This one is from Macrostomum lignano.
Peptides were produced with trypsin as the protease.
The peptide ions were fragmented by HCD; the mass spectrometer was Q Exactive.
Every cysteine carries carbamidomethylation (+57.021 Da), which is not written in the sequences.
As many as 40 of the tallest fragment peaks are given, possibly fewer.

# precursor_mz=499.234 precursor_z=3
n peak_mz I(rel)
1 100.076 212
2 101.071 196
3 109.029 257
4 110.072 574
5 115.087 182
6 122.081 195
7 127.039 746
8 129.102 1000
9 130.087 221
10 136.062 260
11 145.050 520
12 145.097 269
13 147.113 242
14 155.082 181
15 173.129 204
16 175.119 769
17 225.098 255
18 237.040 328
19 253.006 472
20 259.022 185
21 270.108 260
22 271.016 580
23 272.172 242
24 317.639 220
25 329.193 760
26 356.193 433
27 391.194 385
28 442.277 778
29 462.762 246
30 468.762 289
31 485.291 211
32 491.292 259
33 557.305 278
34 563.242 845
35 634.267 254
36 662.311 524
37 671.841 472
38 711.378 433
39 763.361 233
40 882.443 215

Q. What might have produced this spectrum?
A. {"SHHSANVTVGDSER": 0.99}

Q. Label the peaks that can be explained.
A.
- y_1+, 175.119
- y_3+, 391.194
- y_5+, 563.242
- y_6+, 662.311
- y_7+, 763.361
- b_2+, 225.098
- b_6+, 634.267
- b_6++, 317.639
- Imm-H, 110.072